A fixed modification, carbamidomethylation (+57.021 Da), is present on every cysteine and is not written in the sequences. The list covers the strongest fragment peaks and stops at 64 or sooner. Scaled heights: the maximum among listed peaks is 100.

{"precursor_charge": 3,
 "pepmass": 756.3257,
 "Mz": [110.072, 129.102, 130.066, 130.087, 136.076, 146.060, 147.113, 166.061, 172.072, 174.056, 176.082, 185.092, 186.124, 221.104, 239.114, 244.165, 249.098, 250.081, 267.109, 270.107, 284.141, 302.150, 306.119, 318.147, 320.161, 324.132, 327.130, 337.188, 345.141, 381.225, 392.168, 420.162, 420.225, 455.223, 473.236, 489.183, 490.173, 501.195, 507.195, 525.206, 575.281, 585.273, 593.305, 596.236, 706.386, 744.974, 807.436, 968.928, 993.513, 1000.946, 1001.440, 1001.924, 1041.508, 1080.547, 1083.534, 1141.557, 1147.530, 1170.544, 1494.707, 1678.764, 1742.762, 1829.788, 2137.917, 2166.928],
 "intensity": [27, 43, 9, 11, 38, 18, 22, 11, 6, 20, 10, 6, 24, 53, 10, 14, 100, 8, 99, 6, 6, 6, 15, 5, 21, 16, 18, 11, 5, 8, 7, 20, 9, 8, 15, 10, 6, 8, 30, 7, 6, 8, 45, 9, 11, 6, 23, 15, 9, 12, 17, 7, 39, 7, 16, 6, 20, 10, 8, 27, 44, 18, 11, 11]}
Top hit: EHGNSPGYYDGRYWTM[+15.9949]W[+3.9949]K
Reliability: high, 90%
Molecular formula: C102H135N27O31S
Calculated mass: 2265.9538 Da
Error: +0.6 ppm
Cleavages seen: 9 of 17
Source protein: Ribulose bisphosphate carboxylase small subunit, chloroplastic (LOC100845819, I1I3X4)
Residues: 100-117
Protein's organism: Brachypodium distachyon
Fragment assignments:
* 147.113 = y1
* 337.188 = y2
* 585.273 = y4
* 1147.530 = y8
* 1742.762 = y13
* 1829.788 = y14
* 2137.917 = y17
* 267.109 = b2
* 324.132 = b3
* 525.206 = b5
* 129.102 = y1-H2O
* 130.087 = y1-NH3
* 320.161 = y2-NH3
* 420.225 = y3-CH4SO
* 1083.534 = y8-CH4SO
* 1678.764 = y13-CH4SO
* 249.098 = b2-H2O
* 306.119 = b3-H2O
* 420.162 = b4-H2O
* 507.195 = b5-H2O
* 239.114 = a2
* 172.072 = internal GN
* 185.092 = internal SP
* 318.147 = internal PGY
* 596.236 = internal PGYYD
* 110.072 = imm H
* 136.076 = imm Y

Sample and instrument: organism=Brachypodium distachyon. The study looks for proteins that interact with the Brachypodium distachyon Regulator of Stress and Flowering protein (BdRFS) in healthy leaf tissue. An N-terminally His-SUMO-tagged BdRFS, truncated by its first 45 residues to make it soluble, was used as bait for co-immunoprecipitation, and the eluted proteins were identified by LC-MS/MS. Sample conditions: material: leaf; health: healthy; extract: co-immunoprecipitation eluate, in-gel trypsin digest. Enzyme used for proteolysis: trypsin. Analysis was carried out on Q Exactive HF. Multiply charged fragments may be listed at their singly charged m/z, since the data were charge-deconvoluted.